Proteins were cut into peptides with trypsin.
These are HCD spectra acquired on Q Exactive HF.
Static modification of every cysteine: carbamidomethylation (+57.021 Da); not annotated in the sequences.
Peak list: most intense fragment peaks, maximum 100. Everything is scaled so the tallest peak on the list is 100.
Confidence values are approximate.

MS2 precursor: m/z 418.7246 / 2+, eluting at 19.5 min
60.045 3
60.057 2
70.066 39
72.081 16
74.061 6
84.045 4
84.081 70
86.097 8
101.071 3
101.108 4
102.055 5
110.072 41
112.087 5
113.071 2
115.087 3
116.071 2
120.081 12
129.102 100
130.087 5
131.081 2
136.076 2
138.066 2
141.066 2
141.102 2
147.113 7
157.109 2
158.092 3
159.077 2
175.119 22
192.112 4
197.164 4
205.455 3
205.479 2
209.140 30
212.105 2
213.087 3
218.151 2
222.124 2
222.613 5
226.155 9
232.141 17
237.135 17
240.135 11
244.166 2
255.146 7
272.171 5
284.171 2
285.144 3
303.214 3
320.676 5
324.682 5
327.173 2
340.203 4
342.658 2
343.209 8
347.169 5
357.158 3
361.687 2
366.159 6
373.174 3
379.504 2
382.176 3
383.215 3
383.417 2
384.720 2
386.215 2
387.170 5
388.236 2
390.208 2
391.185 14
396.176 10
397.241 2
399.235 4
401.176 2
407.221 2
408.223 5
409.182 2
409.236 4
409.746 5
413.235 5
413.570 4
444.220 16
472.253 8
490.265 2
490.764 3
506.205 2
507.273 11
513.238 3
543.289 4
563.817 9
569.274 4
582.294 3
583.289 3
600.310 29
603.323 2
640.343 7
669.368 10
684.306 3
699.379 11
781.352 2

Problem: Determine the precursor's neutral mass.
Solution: 835.435 Da [(m/z − 1.00728) × 2].

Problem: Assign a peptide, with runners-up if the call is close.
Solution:
- HVQEAPR (0.99)

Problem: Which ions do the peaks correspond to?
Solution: immonium H = 110.072; immonium P = 70.066; a2 = 209.140; y5 = 600.310; y1 = 175.119; b2 = 237.135; immonium V = 72.081; y6 = 699.379; y4 = 472.253; y3 = 343.209; y2-NH3 = 255.146; y2 = 272.171; immonium E = 102.055; immonium R-NH3 = 112.087; immonium E-H2O = 84.045; immonium Q = 101.071; y1-NH3 = 158.092; y5-NH3 = 583.289; y5-H2O = 582.294; y1-H2O = 157.109

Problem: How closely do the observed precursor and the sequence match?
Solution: Theory gives m/z 418.7223; the error is then +5.5 ppm.

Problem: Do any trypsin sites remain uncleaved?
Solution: There are none.

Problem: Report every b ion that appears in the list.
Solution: b2.